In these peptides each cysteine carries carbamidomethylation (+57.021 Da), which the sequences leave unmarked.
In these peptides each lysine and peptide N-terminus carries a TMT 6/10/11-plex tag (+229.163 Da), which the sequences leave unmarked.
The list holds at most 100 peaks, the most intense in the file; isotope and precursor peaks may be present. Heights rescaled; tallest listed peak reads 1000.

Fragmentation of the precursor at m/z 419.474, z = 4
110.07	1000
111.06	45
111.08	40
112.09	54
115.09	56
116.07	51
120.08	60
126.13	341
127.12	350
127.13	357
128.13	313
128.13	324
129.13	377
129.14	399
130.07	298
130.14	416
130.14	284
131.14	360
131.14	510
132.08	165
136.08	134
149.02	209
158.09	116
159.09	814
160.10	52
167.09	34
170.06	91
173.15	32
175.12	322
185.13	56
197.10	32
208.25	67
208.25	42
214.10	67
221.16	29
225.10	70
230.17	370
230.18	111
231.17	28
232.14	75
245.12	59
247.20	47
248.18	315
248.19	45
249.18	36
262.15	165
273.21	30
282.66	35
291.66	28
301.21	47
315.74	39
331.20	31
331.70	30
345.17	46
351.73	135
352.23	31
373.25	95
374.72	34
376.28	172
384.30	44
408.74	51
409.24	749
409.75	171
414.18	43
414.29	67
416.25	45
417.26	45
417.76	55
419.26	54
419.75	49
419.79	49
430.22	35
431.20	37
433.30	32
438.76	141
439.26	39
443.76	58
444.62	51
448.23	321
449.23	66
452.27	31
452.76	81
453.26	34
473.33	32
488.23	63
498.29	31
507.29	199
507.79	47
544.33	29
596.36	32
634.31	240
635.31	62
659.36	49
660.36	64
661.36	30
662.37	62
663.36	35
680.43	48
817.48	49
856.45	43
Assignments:
- y1, 175.12
- y2, 262.15
- y3, 448.23
- y4, 634.31
- b2 2+, 351.73
- b3, 817.48
- b3 2+, 409.24
- b4 2+, 452.76
- y1-NH3, 158.09
- y2-NH3, 245.12
- y3-H2O, 430.22
- y3-NH3, 431.20
- b4-H2O 2+, 443.76
- int. SH-CO, 197.10
- int. SH, 225.10
- H immonium, 110.07
- R-NH3 immonium, 112.09
- W immonium, 159.09
- intact tag, 230.17
- reporter ion, 126.13
- reporter ion, 127.12
- reporter ion, 127.13
- reporter ion, 128.13
- reporter ion, 128.13
- reporter ion, 129.13
- reporter ion, 129.14
- reporter ion, 130.14
- reporter ion, 130.14
- reporter ion, 131.14
- reporter ion, 131.14
- H immonium isotope, 111.08
- W immonium isotope, 160.10
- intact tag isotope, 231.17
- b2 2+ isotope, 352.23
- b3 2+ isotope, 409.75
- y3 isotope, 449.23
- b4 2+ isotope, 453.26
- y4 isotope, 635.31
Likeliest peptide: KDDSHWWSR
Match confidence: near certain, 99%
Not ruled out: none
Backbone bonds with an ion: 7 of 8
Protein match: Mitochondrial inner membrane m-AAA protease component AFG3L2 (AFG3L2, Q9Y4W6)
Protein positions: 122-130

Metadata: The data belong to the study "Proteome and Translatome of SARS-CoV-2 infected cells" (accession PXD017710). The sample was prepared from Homo sapiens. Experimental condition: run type: fraction series; material: cells; fraction: 6. Proteins were digested with trypsin. Instrument: Q Exactive HF; fragmentation: HCD.